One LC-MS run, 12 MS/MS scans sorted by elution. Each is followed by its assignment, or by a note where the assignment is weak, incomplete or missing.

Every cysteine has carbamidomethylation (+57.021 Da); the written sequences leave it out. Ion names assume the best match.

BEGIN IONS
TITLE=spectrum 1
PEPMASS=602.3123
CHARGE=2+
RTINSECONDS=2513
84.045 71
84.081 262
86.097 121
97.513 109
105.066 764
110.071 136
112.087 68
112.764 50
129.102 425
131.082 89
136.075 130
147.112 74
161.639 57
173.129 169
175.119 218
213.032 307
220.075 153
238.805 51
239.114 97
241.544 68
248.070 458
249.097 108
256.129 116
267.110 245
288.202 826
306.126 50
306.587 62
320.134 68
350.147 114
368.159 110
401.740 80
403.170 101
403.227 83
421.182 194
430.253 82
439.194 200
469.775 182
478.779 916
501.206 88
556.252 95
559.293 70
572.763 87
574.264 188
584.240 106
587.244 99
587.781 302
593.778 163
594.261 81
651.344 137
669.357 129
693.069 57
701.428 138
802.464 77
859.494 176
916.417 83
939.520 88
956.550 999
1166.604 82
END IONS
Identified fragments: 956.550 = y9, 478.779 = y9 2+, 288.202 = y2, 248.070 = b2, 84.081 = K-NH3 immonium, 175.119 = y1, 469.775 = y9-H2O 2+, 859.494 = y8, 220.075 = a2, 701.428 = y6, 86.097 = L/I immonium, 256.129 = internal-PGT, 939.520 = y9-NH3, 916.417 = b9, 403.227 = y3, 430.253 = y8 2+, 401.740 = y7 2+, 112.087 = R-NH3 immonium
Likeliest peptide: SCPGTVAKDLR (0.99)
Calculated monoisotopic mass: 1202.6078 Da; Residues the ladder does not order: S1-C2, V6-K8

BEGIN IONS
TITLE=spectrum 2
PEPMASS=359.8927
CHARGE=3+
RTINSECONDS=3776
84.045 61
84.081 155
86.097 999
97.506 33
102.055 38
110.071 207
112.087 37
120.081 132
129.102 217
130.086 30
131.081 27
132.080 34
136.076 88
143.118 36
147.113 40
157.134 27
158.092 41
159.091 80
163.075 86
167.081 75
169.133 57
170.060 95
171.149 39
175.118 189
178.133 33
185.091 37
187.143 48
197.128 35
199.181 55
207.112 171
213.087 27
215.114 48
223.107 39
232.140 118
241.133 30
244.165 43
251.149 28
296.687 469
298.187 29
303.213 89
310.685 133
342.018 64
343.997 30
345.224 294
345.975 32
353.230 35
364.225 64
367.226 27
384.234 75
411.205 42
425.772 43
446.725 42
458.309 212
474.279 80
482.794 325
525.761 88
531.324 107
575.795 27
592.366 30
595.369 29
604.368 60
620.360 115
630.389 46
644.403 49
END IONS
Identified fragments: 86.097 = L/I immonium, 482.794 = y8 2+, 345.224 = y3, 458.309 = y4, 110.071 = H immonium, 175.118 = y1, 310.685 = b5 2+, 232.140 = y2, 620.360 = b5, 474.279 = y8-NH3 2+, 384.234 = b3, 215.114 = y2-NH3, 425.772 = y7 2+, 158.092 = y1-NH3, 112.087 = R-NH3 immonium, 592.366 = a5, 595.369 = y5, 298.187 = y5 2+, 251.149 = internal-HL, 367.226 = b6 2+
Likeliest peptide: LNRVHLLGR (0.99)
Calculated monoisotopic mass: 1076.6567 Da; Residues the ladder does not order: none

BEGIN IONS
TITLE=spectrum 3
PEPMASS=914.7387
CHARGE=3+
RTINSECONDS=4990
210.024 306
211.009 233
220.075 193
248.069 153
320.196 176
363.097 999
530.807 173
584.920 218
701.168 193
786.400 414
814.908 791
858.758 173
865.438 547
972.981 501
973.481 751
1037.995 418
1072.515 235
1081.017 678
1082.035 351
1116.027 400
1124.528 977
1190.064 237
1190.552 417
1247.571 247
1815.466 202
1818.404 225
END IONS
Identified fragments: 363.097 = b3, 1124.528 = y21 2+, 814.908 = y15 2+, 973.481 = y18 2+ iso1, 1081.017 = y20 2+, 865.438 = y16 2+, 972.981 = y18 2+, 786.400 = y14 2+, 1116.027 = y21-NH3 2+, 1247.571 = y23 2+, 1190.064 = y22 2+, 1072.515 = y20-NH3 2+, 220.075 = a2, 248.069 = b2
Likeliest peptide: CSDMSSENTTGPPSSMDRVNTALQR isolated at M+1 (0.90)
Calculated monoisotopic mass: 2740.1851 Da; Residues the ladder does not order: C1-S2, S6-E7, N8-T9, P12-R25

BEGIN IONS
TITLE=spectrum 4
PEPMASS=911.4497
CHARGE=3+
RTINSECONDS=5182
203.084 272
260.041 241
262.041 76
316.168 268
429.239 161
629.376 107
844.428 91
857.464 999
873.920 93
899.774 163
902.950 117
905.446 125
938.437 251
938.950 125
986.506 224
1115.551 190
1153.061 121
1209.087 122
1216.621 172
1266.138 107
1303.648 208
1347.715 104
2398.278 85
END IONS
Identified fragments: 857.464 = y7, 203.084 = b2, 316.168 = b3, 938.437 = b17 2+, 986.506 = y8, 1303.648 = y11, 1115.551 = y9, 429.239 = y7 2+, 905.446 = precursor-H2O 3+, 1209.087 = y21 2+, 629.376 = y5, 873.920 = b16 2+
Likeliest peptide: AMIIAERQKN[+0.9840]GDTSTEEPMLNVQR (0.85)
Calculated monoisotopic mass: 2731.3269 Da; Residues the ladder does not order: A1-M2, I4-T13, S14-T15, P18-M19, L20-R24

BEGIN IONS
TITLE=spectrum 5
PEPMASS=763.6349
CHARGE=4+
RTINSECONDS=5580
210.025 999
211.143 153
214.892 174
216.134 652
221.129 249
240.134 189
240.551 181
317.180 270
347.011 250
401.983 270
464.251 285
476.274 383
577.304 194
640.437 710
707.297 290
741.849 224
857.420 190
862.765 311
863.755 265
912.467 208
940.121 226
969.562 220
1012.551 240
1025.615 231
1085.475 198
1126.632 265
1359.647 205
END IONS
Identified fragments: 640.437 = y6, 216.134 = b2, 476.274 = y9-NH3 2+, 862.765 = y24 3+, 464.251 = b4, 317.180 = b3, 1126.632 = y11, 1025.615 = y10
Likeliest peptide: SKTFPACDGSHNKHNELTGDNVGPLILK isolated at M+2 (0.50)

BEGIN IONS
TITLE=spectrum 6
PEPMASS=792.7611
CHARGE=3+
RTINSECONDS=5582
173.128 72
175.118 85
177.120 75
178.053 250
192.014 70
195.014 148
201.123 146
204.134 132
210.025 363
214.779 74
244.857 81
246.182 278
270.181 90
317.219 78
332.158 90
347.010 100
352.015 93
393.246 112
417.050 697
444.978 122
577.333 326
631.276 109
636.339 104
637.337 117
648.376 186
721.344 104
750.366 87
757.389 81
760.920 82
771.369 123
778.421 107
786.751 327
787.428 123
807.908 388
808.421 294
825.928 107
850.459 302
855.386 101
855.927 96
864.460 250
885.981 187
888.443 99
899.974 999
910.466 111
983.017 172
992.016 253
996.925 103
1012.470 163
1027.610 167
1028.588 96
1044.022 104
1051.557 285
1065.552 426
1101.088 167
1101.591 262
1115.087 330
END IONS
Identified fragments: 899.974 = b16 2+, 1065.552 = b19 2+, 807.908 = b14 2+, 1115.087 = b20 2+, 786.751 = precursor-NH3 3+, 577.333 = y5, 246.182 = y2, 1101.591 = y20-NH3 2+, 992.016 = b18 2+, 864.460 = b15 2+, 648.376 = y6, 983.017 = b18-H2O 2+, 1101.088 = y20-H2O 2+, 787.428 = y14 2+, 393.246 = y3, 778.421 = y14-H2O 2+, 636.339 = b11 2+, 332.158 = internal-PSF
Likeliest peptide: RLQSTSERLAETQNIAPSFVK isolated at M+1 (0.90)
Calculated monoisotopic mass: 2374.2605 Da; Residues the ladder does not order: R1-E7, R8-E11, T12-N14, P17-S18

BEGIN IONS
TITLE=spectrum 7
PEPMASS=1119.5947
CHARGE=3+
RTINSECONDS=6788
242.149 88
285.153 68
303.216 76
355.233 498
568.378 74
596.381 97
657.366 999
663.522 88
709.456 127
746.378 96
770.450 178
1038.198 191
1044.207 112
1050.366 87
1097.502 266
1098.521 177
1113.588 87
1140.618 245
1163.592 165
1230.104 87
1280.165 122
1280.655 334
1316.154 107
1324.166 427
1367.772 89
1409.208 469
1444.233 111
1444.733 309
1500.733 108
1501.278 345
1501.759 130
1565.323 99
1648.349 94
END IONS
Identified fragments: 657.366 = y5, 355.233 = b3, 1409.208 = y26 2+, 1324.166 = y24 2+, 1501.278 = y28 2+, 1280.655 = y23 2+, 1444.733 = y27 2+, 1140.618 = y9, 770.450 = y6, 1163.592 = y21 2+, 709.456 = b7, 1565.323 = y29 2+, 596.381 = b6, 1367.772 = y11, 242.149 = internal-LQ, 1113.588 = precursor-NH3 3+, 303.216 = y2
Likeliest peptide: LLQIAGISPHGN[+0.9840]ALGASMQQQVNQQIPQEKR isolated at M+1 (0.40); alternatively LLQIAGISPHGNALGASMQQ[+0.9840]QVNQQIPQEKR isolated at M+1 (0.15); alternatively LLQIAGISPHGNALGASMQ[+0.9840]QQVNQQIPQEKR isolated at M+1 (0.15); alternatively LLQIAGISPHGNALGASMQQQ[+0.9840]VNQQIPQEKR isolated at M+1 (0.15)

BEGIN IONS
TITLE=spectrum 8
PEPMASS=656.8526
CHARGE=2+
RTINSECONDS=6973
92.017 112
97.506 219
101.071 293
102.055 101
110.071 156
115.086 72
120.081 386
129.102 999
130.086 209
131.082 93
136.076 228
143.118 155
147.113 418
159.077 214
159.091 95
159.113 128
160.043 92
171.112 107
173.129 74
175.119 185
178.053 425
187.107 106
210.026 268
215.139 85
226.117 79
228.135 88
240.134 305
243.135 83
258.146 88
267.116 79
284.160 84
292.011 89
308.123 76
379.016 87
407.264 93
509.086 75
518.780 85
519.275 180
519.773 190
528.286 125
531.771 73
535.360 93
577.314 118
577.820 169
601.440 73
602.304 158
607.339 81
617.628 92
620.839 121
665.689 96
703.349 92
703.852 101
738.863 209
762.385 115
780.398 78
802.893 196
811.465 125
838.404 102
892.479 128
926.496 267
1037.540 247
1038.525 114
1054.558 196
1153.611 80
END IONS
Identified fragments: 129.102 = y1-H2O, 147.113 = y1, 120.081 = F immonium, 240.134 = b3-H2O, 101.071 = Q immonium, 926.496 = y7, 1037.540 = y8-NH3, 159.077 = b2, 130.086 = y1-NH3, 1054.558 = y8, 519.773 = y8-NH3 2+ iso1, 519.275 = y8-NH3 2+, 577.820 = y9 2+ iso1, 811.465 = y6, 620.839 = y10 2+, 577.314 = y9 2+, 102.055 = E immonium, 407.264 = y3, 535.360 = y4, 131.082 = a2, 258.146 = b3, 518.780 = y8-H2O 2+, 1153.611 = y9
Likeliest peptide: ASVQDFEKFLK isolated at M+1 (0.99)
Calculated monoisotopic mass: 1310.6871 Da; Residues the ladder does not order: F6-E7, F9-L10

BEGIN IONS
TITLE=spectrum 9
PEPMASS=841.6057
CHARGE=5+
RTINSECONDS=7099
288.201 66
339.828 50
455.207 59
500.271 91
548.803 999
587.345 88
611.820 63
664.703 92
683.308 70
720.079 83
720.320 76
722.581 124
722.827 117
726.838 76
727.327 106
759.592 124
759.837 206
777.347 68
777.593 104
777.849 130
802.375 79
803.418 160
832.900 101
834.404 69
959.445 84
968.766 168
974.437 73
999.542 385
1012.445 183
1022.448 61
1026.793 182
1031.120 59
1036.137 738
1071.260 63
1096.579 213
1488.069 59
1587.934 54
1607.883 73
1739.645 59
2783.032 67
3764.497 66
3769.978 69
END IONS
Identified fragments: 548.803 = y10 2+, 1036.137 = b28 3+, 999.542 = y9, 1096.579 = y10, 1012.445 = b27 3+, 968.766 = b26 3+, 803.418 = y7, 500.271 = y9 2+, 587.345 = y5, 959.445 = y17-H2O 2+, 834.404 = y22 3+, 288.201 = y2
Likeliest peptide: TSGTRATSLGRPEEEEDELAHRCSSFMAPPVTDLGELR isolated at M+2 (0.60)

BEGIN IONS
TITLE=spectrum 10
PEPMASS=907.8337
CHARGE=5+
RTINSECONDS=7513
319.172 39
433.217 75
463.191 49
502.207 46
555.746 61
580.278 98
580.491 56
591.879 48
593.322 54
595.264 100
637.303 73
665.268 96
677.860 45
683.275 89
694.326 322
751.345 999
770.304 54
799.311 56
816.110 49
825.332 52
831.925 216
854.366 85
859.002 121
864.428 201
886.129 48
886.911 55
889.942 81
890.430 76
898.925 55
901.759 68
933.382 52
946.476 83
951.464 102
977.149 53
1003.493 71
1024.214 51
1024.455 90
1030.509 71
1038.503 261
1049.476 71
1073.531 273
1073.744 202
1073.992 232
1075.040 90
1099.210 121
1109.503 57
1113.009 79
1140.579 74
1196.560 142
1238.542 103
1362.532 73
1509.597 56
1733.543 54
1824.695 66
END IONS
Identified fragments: 831.925 = y14 2+, 1238.542 = b10, 595.264 = b5, 854.366 = b7, 1003.493 = y17 2+, 1030.509 = y18-NH3 2+, 555.746 = b9 2+
Likeliest peptide: RGSMYMQQQQPLLSTQDFNMAADIDPQNADVYHHRGQLK isolated at M+3 (0.55)

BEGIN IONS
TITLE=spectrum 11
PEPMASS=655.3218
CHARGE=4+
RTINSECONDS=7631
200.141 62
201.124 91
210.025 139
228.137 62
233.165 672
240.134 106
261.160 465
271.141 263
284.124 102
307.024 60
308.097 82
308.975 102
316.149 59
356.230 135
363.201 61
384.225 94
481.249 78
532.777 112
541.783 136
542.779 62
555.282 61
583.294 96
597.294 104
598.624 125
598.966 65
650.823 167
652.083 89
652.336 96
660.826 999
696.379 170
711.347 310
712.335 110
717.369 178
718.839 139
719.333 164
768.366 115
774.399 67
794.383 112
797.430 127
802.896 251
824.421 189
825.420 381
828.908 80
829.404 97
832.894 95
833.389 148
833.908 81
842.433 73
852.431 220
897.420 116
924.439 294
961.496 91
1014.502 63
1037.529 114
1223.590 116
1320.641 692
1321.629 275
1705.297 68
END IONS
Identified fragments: 825.420 = b8, 711.347 = y6, 824.421 = y7, 696.379 = b7, 650.823 = precursor-NH3 4+, 833.389 = y15 2+ iso1, 718.839 = y13 2+, 541.783 = b10 2+, 797.430 = a8, 598.624 = b17 3+, 897.420 = b17 2+, 768.366 = y14 2+, 1037.529 = b20-H2O 2+, 532.777 = b10-H2O 2+, 597.294 = y5, 829.404 = b16 2+ iso1, 583.294 = b6, 832.894 = y15 2+, 961.496 = y8, 828.908 = b16 2+, 481.249 = y8 2+, 1014.502 = y9-H2O, 363.201 = y3, 316.149 = internal-VES
Likeliest peptide: NRPGSALEKEVESMGAHLNAYSTR isolated at M+1 (0.80)

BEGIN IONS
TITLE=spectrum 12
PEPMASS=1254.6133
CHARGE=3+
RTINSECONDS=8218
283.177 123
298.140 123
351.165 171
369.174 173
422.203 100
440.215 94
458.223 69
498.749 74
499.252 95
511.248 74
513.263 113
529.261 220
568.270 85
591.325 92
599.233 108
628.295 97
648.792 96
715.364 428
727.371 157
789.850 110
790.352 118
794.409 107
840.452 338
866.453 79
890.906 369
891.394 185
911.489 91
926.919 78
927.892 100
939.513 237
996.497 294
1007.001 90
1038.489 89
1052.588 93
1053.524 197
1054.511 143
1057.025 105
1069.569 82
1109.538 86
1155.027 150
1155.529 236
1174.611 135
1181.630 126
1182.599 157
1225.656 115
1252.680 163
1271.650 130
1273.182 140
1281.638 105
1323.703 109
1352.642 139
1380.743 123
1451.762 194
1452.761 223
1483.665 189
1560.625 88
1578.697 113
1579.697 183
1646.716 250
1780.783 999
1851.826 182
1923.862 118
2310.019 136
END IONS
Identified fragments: 1780.783 = y18, 715.364 = y7, 890.906 = y18 2+, 840.452 = b9, 996.497 = y10, 939.513 = b10, 1155.529 = y24 2+ iso1, 1452.761 = b16 iso1, 529.261 = internal-PTSTAA, 1053.524 = y11, 1451.762 = b16, 1483.665 = y15, 1851.826 = y19, 1252.680 = b13, 727.371 = b8, 1155.027 = y24 2+, 1181.630 = b12, 1380.743 = b15, 283.177 = internal-PGK, 298.140 = internal-APE, 513.263 = internal-PGKTE, 1323.703 = b14, 599.233 = internal-PEAGED, 499.252 = y10 2+ iso1, 1052.588 = b11, 498.749 = y10 2+, 458.223 = internal-PTSTA
Likeliest peptide: VAGEGALELVLEAAGAPTSTAAPEAGEDEGPPSPGKTEPS isolated at M+2 (0.90)
Calculated monoisotopic mass: 3758.8010 Da; Residues the ladder does not order: V1-E8, P17-A21, P23-A25, G26-E29, P31-S33, P34-S40

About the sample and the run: The study covers Homo sapiens and Mus musculus. Protease for the digest: trypsin. The data come from Q Exactive.